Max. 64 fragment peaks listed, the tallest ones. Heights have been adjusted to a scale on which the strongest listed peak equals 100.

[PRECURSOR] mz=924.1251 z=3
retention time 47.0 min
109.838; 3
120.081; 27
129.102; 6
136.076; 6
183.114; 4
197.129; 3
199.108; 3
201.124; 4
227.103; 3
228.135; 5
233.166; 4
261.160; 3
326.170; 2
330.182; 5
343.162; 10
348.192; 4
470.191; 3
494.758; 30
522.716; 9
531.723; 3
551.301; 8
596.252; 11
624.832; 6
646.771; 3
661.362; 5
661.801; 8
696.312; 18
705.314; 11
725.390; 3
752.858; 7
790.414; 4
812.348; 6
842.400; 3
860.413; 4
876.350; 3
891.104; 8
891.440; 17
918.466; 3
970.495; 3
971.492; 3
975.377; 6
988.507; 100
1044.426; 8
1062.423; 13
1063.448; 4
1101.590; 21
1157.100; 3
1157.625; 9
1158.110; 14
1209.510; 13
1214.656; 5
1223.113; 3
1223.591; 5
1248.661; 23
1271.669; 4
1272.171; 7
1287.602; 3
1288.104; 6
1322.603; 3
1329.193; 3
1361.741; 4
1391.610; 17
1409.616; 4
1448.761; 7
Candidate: VPEGGEENYSFLSIFLPTEEQTRK (0.98)
Molecular formula: C124H188N30O42
Calculated monoisotopic mass: 2769.3497 Da
Intensity explained: 71%
Cleavages seen: 14 of 23
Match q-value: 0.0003
Source protein: Glutamine--scyllo-inositol transaminase (Celly_3038, F0RDB3)
Residues: 280-303
Observed mass: 2769.353 Da
Termini: one end was not made by the enzyme
Interpreted peaks: imm F at 120.081, y1-H2O at 129.102, imm Y at 136.076, int. LS-H2O at 183.114, b2 at 197.129, int. PT at 199.108, int. LS at 201.124, int. PE at 227.103, int. FL-CO at 233.166, int. FL at 261.160, b3 at 326.170, int. SFL-H2O at 330.182, int. SFL at 348.192, int. PEGGE at 470.191, y8++ at 494.758, y9++ at 551.301, y10++ at 624.832, y5 at 661.362, y6 at 790.414, b8 at 812.348, y23+++ at 891.104, y7 at 891.440, precursor-NH3+++ at 918.466, y8-H2O at 970.495, y8-NH3 at 971.492, y8 at 988.507, b10-H2O at 1044.426, b10 at 1062.423, y9 at 1101.590, b11 at 1209.510, y21++ at 1223.113, y10 at 1248.661, y22++ at 1287.602, y22++ 13C at 1288.104, b12 at 1322.603, y11 at 1361.741, b13-H2O at 1391.610, b13 at 1409.616, y12 at 1448.761

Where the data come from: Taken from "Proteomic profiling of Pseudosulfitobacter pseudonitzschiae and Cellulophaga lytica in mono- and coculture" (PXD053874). The study's record names Cellulophaga lytica and Pseudosulfitobacter pseudonitzschiae. Conditions of this sample: material: cells from agar colonies; medium: RMAR agar (1.2% agar). Digestion enzyme: trypsin. For these measurements the instrument was Orbitrap Exploris 480 and fragmentation was done by HCD.